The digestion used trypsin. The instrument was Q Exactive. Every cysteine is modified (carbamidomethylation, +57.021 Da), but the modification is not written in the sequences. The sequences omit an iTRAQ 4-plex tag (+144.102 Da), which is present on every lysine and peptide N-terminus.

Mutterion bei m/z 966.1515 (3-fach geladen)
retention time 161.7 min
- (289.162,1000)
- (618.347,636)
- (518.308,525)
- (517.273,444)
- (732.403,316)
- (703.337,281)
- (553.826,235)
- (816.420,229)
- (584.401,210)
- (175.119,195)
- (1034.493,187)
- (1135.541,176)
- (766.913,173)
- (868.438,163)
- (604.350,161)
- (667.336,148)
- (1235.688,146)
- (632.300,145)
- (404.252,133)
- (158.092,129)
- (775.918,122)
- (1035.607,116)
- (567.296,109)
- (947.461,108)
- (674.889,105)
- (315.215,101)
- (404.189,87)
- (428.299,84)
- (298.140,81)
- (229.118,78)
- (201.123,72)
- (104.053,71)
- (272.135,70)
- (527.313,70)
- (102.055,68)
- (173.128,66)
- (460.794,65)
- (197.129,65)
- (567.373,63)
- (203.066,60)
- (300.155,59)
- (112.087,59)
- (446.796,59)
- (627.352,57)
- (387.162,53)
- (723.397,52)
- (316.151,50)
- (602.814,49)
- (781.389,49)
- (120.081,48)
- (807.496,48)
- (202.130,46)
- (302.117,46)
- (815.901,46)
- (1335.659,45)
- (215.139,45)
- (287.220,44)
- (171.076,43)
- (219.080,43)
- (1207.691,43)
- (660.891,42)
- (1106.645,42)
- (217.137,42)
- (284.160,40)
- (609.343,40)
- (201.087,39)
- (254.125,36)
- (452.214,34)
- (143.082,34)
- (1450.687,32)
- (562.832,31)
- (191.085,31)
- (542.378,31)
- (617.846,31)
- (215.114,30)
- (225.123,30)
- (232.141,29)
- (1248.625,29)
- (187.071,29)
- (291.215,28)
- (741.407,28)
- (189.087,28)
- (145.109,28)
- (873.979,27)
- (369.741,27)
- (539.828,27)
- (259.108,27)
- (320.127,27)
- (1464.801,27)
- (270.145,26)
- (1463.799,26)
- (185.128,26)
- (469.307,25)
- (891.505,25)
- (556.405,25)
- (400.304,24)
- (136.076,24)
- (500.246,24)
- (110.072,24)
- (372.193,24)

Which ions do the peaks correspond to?
y1 = 175.119 | y2 = 232.141 | y3 = 289.162 | y4 = 404.189 | y5 = 517.273 | y6 = 632.300 | y7 = 703.337 | y8 = 816.420 | y9 = 947.461 | y10 = 1034.493 | y11 = 1135.541 | y12 = 1248.625 | y13 = 1335.659 | y14 = 1450.687 | b1 = 202.130 | b2 = 315.215 | b3 = 428.299 | b4 = 584.401 | b6++ = 369.741 | b9++ = 567.296 | b10++ = 602.814 | b11++ = 667.336 | b13++ = 781.389 | y1-NH3 = 158.092 | y2-NH3 = 215.114 | y3-NH3 = 272.135 | y4-NH3 = 387.162 | y5-NH3 = 500.246 | b4-NH3 = 567.373 | b7-H3PO4 = 807.496 | b7-H3PO4++ = 404.252 | b8-H3PO4++ = 460.794 | b9-H3PO4 = 1035.607 | b9-H3PO4++ = 518.308 | b10-H3PO4 = 1106.645 | b10-H3PO4++ = 553.826 | b11-H3PO4 = 1235.688 | b11-H3PO4++ = 618.347 | b12-H3PO4++ = 674.889 | b13-H3PO4 = 1463.799 | b13-H3PO4++ = 732.403 | b14-H3PO4++ = 775.918 | b14-H2O++ = 815.901 | a2 = 287.220 | a3 = 400.304 | a4 = 556.405 | internal TS-H2O = 171.076 | internal SL-CO = 173.128 | internal LA = 185.128 | internal DA = 187.071 | internal TS = 189.087 | internal SM-CO = 191.085 | internal LT-H2O = 197.129 | internal AE = 201.087 | internal SL = 201.123 | internal DS = 203.066 | internal LT = 215.139 | internal SM = 219.080 | internal LD = 229.118 | internal IDS-H2O = 298.140 | internal LDA = 300.155 | internal TSM-H2O = 302.117 | internal IDS = 316.151 | internal TSM = 320.127 | E immonium = 102.055 | M immonium = 104.053 | R-NH3 immonium = 112.087 | tag ion = 145.109 | b13-H3PO4 13C = 1464.801

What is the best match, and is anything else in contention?
GIIRPGS[Phospho]LDAEIDSLTSMLADLDGGR
How sure: 99%

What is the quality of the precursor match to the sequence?
Calculated m/z 966.1463 implies an error of +5.4 ppm.

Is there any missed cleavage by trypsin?
Zero missed sites.

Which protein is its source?
Thyroid receptor-interacting protein 6 (Trip6, Q9Z1Y4), residues 86 to 111.

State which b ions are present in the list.
b1, b2, b3, b4, b6, b9, b10, b11 and b13.